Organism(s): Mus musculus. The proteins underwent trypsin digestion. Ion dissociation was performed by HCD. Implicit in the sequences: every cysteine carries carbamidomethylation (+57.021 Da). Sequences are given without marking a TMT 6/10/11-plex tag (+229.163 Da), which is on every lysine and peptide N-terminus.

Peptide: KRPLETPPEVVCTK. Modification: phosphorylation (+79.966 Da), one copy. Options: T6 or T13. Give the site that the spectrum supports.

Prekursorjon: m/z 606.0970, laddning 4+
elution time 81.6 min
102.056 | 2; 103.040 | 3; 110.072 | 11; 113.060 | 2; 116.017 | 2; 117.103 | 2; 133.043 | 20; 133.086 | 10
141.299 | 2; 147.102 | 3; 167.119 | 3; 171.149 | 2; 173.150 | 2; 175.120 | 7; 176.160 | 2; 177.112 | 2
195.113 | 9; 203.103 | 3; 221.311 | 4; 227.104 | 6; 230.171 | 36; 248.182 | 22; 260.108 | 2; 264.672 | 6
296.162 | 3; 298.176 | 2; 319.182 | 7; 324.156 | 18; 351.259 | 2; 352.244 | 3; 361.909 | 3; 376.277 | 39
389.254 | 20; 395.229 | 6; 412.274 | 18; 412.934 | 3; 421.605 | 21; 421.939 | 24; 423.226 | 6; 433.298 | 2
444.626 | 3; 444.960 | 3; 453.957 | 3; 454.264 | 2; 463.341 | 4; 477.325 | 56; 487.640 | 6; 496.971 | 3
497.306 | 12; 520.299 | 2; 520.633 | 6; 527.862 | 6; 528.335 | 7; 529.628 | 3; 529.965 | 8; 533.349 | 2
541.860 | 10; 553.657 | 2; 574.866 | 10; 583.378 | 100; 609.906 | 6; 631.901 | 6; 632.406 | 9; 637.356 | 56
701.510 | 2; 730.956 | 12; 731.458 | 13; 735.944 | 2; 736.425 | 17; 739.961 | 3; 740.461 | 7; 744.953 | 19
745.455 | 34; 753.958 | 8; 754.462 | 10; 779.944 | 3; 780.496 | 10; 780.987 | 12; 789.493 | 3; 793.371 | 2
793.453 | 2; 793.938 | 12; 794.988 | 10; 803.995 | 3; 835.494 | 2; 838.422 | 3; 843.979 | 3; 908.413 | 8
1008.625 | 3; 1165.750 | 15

The ions y2 at 477.325, y3 at 637.356 and y4 at 736.425 fit T6 and not T13. It is on T6, making the peptide KRPLET[Phospho]PPEVVCTK.

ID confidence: 99%
Ion assignments: 102.056 is imm(E); 133.043 is imm(C(cam)); 167.119 is internal PP-CO; 195.113 is internal PP; 227.104 is internal PE; 230.171 is intact tag; 260.108 is internal VC; 319.182 is y3++; 324.156 is internal PPE; 376.277 is y1; 423.226 is internal PPEV; 454.264 is b7+++; 477.325 is y2; 529.628 is b9+++; 533.349 is b5-NH3++; 541.860 is b5++; 583.378 is b6-H3PO4++; 631.901 is b7-H3PO4++; 637.356 is y3; 736.425 is y4; 744.953 is b9-H3PO4++; 745.455 is b9-H3PO4++ isotope; 793.938 is b9++; 835.494 is y5; 1165.750 is b6-H3PO4